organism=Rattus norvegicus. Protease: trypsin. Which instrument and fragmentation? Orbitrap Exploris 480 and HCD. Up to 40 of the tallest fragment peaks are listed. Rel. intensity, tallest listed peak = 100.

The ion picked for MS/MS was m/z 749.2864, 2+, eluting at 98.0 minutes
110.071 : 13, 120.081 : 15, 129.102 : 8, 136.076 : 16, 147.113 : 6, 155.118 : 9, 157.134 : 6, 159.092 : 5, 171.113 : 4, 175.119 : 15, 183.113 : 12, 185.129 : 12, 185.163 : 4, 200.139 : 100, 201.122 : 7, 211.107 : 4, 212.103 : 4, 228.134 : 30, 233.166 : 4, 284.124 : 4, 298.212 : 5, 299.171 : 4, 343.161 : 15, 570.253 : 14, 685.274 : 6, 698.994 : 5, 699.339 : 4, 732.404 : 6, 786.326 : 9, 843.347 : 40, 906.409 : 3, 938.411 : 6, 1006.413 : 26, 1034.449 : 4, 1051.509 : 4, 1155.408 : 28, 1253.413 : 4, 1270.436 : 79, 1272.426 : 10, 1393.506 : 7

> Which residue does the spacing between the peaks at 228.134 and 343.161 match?
They sit 115.027 apart, and that matches aspartate (D) (residue mass 115.027).

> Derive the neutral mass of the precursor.
In daltons, 1496.558, from (m/z − 1.00728) × 2.

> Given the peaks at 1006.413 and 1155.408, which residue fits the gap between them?
Taking the difference yields 148.995, in agreement with cysteine (C) with methylthio (MMTS) blocking, residue mass 148.997.

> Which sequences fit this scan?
{"NIDC[+45.9877]YGTDFC[+45.9877]VR": 0.99}

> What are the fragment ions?
175.119 y1 +R, 570.253 y4 +FC[+45.9877]V, 685.274 y5 +D, 786.326 y6 +T, 843.347 y7 +G, 1006.413 y8 +Y, 1155.408 y9 +C[+45.9877], 1270.436 y10 +D, 228.134 b2 +NI, 343.161 b3 +D, 1253.413 y10-NH3, 211.107 b2-NH3, 200.139 a2, 120.081 immonium F, 136.076 immonium Y

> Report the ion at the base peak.
The m/z 200.139 peak is a2, meaning the first 2 residues (NI), charge 1+, minus CO.

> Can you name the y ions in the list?
y1, y4, y5, y6, y7, y8, y9 and y10.